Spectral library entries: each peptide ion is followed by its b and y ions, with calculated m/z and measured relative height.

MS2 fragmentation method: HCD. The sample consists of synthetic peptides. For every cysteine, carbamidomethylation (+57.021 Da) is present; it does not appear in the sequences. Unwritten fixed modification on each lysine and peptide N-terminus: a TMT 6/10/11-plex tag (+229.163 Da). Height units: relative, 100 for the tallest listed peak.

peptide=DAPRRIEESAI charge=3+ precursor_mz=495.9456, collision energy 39
	132.102 , 55 y1
	203.139 , 15 y2
	335.198 , 4 b4++
	345.197 , 100 b1
	413.248 , 14 b5++
	416.234 , 15 b2
	534.312 , 14 b7++
	535.801 , 4 y9++
	571.320 , 54 y10++
	598.833 , 18 b8++
	642.349 , 17 b9++
	677.867 , 6 b10++
	817.441 , 2 y7

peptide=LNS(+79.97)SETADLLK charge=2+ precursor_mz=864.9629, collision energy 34
	343.254 , 51 b1
	376.276 , 100 y1
	457.297 , 31 b2
	489.360 , 35 y2
	602.444 , 67 y3
	717.471 , 15 y4
	788.508 , 14 y5
	889.556 , 15 y6
	1018.598 , 5 y7
	1105.630 , 14 y8
	1127.482 , 6 b8
	1353.650 , 3 b10

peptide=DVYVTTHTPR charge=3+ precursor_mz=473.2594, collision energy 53
	175.119 , 17 y1
	255.643 , 1 y4++
	272.172 , 12 y2
	345.197 , 100 b1
	373.219 , 4 y3
	444.266 , 35 b2
	510.278 , 2 y4
	607.329 , 9 b3

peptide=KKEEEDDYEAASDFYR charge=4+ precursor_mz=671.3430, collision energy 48
	175.119 , 98 y1
	294.218 , 5 b1++
	315.567 , 3 b2+++
	338.182 , 22 y2
	358.581 , 10 b3+++
	401.595 , 10 b4+++
	444.609 , 7 b5+++
	472.847 , 2 b2++
	482.952 , 39 b6+++
	485.251 , 100 y3
	521.294 , 86 b7+++
	537.368 , 6 b3++
	575.648 , 3 b8+++
	587.428 , 10 b1
	600.278 , 15 y4
	601.889 , 7 b4++
	666.411 , 6 b5++
	687.310 , 28 y5
	723.924 , 21 b6++
	758.347 , 21 y6
	781.438 , 49 b7++
	829.384 , 21 y7
	862.969 , 3 b8++
	927.490 , 3 b9++
	958.427 , 6 y8
	1121.490 , 3 y9
	1236.517 , 2 y10

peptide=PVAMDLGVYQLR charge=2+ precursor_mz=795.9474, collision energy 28
	175.119 , 33 y1
	426.291 , 33 b2
	743.396 , 100 b5
	848.499 , 100 y7

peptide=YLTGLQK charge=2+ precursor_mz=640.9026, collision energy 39
	376.276 , 68 y1
	393.234 , 100 b1
	504.334 , 36 y2
	506.318 , 42 b2
	607.365 , 22 b3
	617.418 , 11 y3
	664.387 , 27 b4
	674.440 , 30 y4
	775.488 , 32 y5
	777.471 , 16 b5
	888.572 , 21 y6
	905.529 , 10 b6

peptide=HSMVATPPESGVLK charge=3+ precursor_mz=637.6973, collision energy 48
	184.118 , 2 b1++
	227.634 , 19 b2++
	293.154 , 12 b3++
	342.689 , 8 b4++
	367.229 , 56 b1
	376.276 , 75 y1
	378.207 , 2 b5++
	454.261 , 100 b2
	479.792 , 3 y7++
	489.360 , 72 y2
	528.319 , 3 y8++
	585.302 , 95 b3
	588.428 , 10 y3
	645.450 , 20 y4
	684.370 , 50 b4
	732.482 , 29 y5
	755.407 , 24 b5
	856.455 , 3 b6
	861.524 , 14 y6
	958.577 , 11 y7
	1055.630 , 2 y8

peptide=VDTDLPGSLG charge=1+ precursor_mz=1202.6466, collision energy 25
	329.239 , 6 b1
	430.230 , 8 y5
	444.266 , 16 b2
	543.314 , 3 y6
	545.313 , 6 b3
	660.340 , 69 b4
	773.424 , 100 b5
	870.477 , 5 b6
	927.498 , 6 b7
	1014.531 , 13 b8
	1127.615 , 19 b9

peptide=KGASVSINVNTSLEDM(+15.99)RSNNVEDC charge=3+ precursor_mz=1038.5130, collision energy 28
	179.048 , 31 y1
	294.075 , 34 y2
	423.118 , 16 y3
	451.297 , 12 b5++
	494.813 , 27 b6++
	522.186 , 8 y4
	551.355 , 31 b7++
	608.377 , 100 b8++
	657.911 , 92 b9++
	714.932 , 49 b10++
	765.456 , 50 b11++
	808.972 , 30 b12++
	930.036 , 30 b14++
	949.896 , 4 y16++
	987.549 , 40 b15++
	993.405 , 9 y8
	1140.441 , 18 y9
	1215.746 , 11 b8
	1239.655 , 7 b19++
	1255.468 , 14 y10
	1296.676 , 13 b20++
	1346.210 , 20 b21++
	1384.510 , 10 y11
	1410.732 , 11 b22++
	1497.594 , 7 y12
	1584.626 , 6 y13